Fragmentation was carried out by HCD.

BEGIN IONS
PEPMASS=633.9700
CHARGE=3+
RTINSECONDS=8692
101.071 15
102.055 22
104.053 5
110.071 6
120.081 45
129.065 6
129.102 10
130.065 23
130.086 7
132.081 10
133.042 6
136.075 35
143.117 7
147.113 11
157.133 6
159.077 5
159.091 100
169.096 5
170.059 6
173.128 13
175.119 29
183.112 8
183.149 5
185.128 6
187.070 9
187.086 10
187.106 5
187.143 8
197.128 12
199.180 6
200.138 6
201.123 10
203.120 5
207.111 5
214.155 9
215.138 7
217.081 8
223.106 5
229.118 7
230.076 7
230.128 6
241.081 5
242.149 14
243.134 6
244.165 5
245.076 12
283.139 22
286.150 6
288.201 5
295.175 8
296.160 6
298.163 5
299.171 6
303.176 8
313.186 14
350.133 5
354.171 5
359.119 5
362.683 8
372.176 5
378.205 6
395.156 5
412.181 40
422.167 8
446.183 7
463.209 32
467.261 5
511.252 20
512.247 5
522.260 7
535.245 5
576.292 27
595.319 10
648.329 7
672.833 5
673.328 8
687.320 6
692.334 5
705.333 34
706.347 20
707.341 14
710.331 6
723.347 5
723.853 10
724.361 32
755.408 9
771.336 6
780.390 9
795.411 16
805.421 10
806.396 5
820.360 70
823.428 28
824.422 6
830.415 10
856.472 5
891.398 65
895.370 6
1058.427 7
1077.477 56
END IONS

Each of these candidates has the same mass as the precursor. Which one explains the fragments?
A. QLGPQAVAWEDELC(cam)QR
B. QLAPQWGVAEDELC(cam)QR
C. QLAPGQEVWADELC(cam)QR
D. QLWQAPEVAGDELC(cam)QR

C, peptide QLAPGQEVWADELC(cam)QR.

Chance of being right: 99%
Labelled peaks:
- y1+, 175.119
- y2+, 303.176
- y3+, 463.209
- y4+, 576.292
- y5+, 705.333
- y6+, 820.360
- y7+, 891.398
- y8+, 1077.477
- b2+, 242.149
- b3+, 313.186
- b5+, 467.261
- b6+, 595.319
- b7+, 724.361
- b8+, 823.428
- y2-NH3+, 286.150
- y3-NH3+, 446.183
- y5-H2O+, 687.320
- b3-H2O+, 295.175
- b3-NH3+, 296.160
- b7-H2O+, 706.347
- b7-NH3+, 707.341
- b8-H2O+, 805.421
- b8-NH3+, 806.396
- a1+, 101.071
- a2+, 214.155
- int LA-CO, 157.133
- int AD-CO, 159.077
- int AP, 169.096
- int LA, 185.128
- int AD, 187.070
- int EV-CO, 201.123
- int EL-CO, 215.138
- int DE-CO, 217.081
- int EV, 229.118
- int EL, 243.134
- int DE, 245.076
- int PGQ, 283.139
- int PGQE, 412.181
- int PGQEV, 511.252
- Imm-E, 102.055
- Imm-C(cam), 133.042
- Imm-W, 159.091